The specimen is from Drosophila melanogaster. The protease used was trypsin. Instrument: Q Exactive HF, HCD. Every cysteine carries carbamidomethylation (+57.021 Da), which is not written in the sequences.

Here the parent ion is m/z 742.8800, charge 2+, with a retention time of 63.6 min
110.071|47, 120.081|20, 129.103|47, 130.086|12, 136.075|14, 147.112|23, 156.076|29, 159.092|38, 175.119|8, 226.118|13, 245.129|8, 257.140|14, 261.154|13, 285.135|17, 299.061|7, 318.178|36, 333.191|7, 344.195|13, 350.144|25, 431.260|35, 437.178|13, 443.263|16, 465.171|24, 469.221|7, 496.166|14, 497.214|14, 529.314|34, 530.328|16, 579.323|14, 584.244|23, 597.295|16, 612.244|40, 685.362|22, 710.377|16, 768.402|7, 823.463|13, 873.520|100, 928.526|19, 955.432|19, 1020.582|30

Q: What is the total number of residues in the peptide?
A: Peptide length = 13 residues.

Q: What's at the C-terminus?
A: K, that is, lysine.

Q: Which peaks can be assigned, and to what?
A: y8+ 873.520, imm(H) 110.071, y1-H2O+ 129.103, b5+ 612.244, y3+ 318.178, y4+ 431.260, y9+ 1020.582, int. PDH 350.144, b4+ 465.171, y1+ 147.112, a5+ 584.244, y12++ 685.362, imm(F) 120.081, b8+ 955.432, int. HF 285.135, int. PFVV 443.263, y5+ 530.328, int. HF-CO 257.140, int. PDHF 497.214, y10++ 579.323, y2+ 261.154, a4+ 437.178, int. PFV 344.195, y1-NH3+ 130.086, int. FP 245.129, b8-H2O++ 469.221

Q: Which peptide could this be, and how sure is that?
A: DPDHFPFVVLGNK - 99%

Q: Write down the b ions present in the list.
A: b4, b5 and b8.

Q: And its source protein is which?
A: Ras-related protein Rab7 (Rab7, O76742), residues 114 to 126.